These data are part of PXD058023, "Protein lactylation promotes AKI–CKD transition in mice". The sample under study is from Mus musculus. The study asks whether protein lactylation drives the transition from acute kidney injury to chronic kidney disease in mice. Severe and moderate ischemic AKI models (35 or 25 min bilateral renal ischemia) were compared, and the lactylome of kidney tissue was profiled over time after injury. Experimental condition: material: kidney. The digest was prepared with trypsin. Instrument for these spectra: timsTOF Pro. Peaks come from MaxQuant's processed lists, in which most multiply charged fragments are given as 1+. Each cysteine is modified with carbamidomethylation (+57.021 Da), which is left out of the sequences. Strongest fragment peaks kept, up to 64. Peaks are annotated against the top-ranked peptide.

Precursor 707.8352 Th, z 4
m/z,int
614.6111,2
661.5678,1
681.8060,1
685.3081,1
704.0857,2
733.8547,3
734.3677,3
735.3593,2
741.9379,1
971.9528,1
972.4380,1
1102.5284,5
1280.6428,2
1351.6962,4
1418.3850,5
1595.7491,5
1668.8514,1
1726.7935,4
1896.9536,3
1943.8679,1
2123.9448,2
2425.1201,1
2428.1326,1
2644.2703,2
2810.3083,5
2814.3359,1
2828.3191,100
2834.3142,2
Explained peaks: 1280.6428 is y10 | 1351.6962 is y11 | 733.8547 is y12++ | 1595.7491 is y13 | 1726.7935 is y14 | 971.9528 is y16++ | 2428.1326 is y20 | 1102.5284 is b9 | 681.8060 is b11++ | 2828.3191 is parent
Match: DAK[hydroxyisobutyryl]DKLESEMEDAYHEHQANLLR
Reliability: 20%
Runners-up: DAKDK[hydroxyisobutyryl]LESEMEDAYHEHQANLLR - 15%; anything else - 65%
Too few site-determining ions to place the modification firmly.